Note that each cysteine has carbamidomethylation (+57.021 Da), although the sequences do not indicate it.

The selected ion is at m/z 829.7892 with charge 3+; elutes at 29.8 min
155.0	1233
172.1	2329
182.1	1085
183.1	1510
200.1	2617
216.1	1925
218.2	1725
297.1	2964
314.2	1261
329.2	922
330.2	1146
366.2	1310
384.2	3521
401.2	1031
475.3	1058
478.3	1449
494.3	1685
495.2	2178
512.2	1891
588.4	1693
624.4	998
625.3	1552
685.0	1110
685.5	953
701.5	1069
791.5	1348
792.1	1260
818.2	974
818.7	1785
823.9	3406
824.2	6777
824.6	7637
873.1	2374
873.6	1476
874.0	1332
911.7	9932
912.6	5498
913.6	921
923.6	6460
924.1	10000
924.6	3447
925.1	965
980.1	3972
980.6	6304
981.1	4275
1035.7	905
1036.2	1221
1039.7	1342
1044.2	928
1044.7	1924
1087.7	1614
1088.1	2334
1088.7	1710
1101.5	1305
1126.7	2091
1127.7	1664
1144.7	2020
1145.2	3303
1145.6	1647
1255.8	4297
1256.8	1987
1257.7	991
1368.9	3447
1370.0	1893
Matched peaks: 172.1: a2; 182.1: b2-H2O; 183.1: b2-NH3; 200.1: b2; 218.2: y2; 297.1: b3-NH3; 314.2: b3; 330.2: y3-NH3; 384.2: b4-NH3; 401.2: b4; 475.3: y4; 512.2: b5-NH3; 588.4: y5; 624.4: b6-H2O; 625.3: b6-NH3; 685.0: y12(2+); 701.5: y6; 791.5: y14(2+); 824.2: parent-H2O(3+); 873.1: y15(2+); 911.7: y8; 912.6: y8+i; 923.6: y16(2+); 980.1: y17(2+); 1039.7: y9; 1044.2: y18(2+); 1087.7: y19(2+); 1101.5: b10-H2O; 1126.7: y10; 1127.7: y10+i; 1144.7: y20(2+); 1255.8: y11; 1256.8: y11+i; 1368.9: y12; 1370.0: y12+i
Peptide call: QANSQITYNVIESKPIIIQEAK (prob. 99%)
Modifications: none
Elemental formula: C110H183N29O36
Bond coverage: 16 of 21
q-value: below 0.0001
Order not shown by the fragments: Q1-A2, N9-V10, P15-I16, Q19-E20, A21-K22

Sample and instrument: The sample material stems from Nitrosopumilus maritimus SCM1. Conditions of this sample: strain: SCM1; material: whole cells; medium: trace metal clean medium with 1 mM ammonia. Proteins were subjected to digestion with trypsin. Analysis was carried out on Orbitrap Fusion. The fragment scans are low resolution (about ±0.5 m/z).